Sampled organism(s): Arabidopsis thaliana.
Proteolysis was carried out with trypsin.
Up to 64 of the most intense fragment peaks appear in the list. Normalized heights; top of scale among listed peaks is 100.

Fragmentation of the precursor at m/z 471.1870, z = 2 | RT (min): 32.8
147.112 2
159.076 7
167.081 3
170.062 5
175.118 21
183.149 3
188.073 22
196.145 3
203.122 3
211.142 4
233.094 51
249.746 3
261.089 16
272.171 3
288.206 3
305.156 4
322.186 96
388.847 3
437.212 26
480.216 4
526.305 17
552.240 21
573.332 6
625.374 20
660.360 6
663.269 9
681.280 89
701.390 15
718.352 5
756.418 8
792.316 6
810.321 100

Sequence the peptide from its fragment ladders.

Precursor (2+) at m/z 471.1870: neutral mass 940.359 Da.

y series, reading in from the C-terminus, initial value water plus a proton (19.018):
y1 175.118: +156.100 = R
y2 322.186: +147.068 = F
y3 437.212: +115.026 = D
y4 552.240: +115.028 = D
y5 681.280: +129.040 = E
y6 810.321: +129.041 = E
Whole peptide (MH+) minus the last y ion: 131.05 = M

Assigned peptide MEEDDFR, theoretical mass 940.360 Da.

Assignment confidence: near certain, 99%
Assignments:
175.118	y1
322.186	y2
437.212	y3
552.240	y4
681.280	y5
810.321	y6
261.089	b2
305.156	y2-NH3
663.269	y5-H2O
792.316	y6-H2O
233.094	a2